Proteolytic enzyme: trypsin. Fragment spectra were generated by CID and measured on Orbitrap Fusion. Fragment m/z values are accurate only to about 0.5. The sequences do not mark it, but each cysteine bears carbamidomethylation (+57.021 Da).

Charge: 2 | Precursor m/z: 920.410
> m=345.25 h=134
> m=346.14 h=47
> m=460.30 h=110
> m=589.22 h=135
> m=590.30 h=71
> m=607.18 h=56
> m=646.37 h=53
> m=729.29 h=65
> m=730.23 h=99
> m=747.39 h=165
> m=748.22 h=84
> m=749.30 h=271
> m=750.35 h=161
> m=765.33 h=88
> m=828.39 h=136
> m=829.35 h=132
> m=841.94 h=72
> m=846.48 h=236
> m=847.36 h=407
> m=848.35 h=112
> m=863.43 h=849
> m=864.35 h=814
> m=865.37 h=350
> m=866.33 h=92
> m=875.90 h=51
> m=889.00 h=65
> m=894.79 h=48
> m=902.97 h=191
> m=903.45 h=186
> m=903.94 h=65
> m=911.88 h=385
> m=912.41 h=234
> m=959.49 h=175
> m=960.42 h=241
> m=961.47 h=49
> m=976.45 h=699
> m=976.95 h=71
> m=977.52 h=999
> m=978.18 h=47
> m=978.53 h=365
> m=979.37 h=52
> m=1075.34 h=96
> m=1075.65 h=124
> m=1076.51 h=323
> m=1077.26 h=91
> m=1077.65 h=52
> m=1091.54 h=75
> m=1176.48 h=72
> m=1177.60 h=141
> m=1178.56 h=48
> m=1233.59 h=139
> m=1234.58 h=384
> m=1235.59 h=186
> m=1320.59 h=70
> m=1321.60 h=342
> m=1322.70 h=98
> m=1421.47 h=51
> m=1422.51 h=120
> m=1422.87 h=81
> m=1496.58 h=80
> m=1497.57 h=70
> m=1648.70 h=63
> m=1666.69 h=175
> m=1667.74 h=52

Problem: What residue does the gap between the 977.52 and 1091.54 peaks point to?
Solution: The gap amounts to 114.02; the matching residue is asparagine (N) at residue mass 114.04.

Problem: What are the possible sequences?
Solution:
1. ASMETSGTVINCEDGLR (prob. 99%)

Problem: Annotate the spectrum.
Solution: 345.25: y3 +GLR | 460.30: y4 +D | 749.30: y6 +CE | 863.43: y7 +N | 976.45: y8 +I | 1075.65: y9 +V | 1176.48: y10 +T | 1233.59: y11 +G | 1320.59: y12 +S | 607.18: b6 | 765.33: b8 +GT | 977.52: b10 +VI | 1091.54: b11 +N | 875.90: y16-H2O^2 | 646.37: b7-H2O | 747.39: b8-H2O | 959.49: b10-H2O | 1648.70: b16-NH3 | 589.22: b6-H2O or y5 | 846.48: b9-H2O or y7-NH3 | 911.88: p-H2O^2 | 748.22: b8-H2O iso1 | 750.35: y6 iso1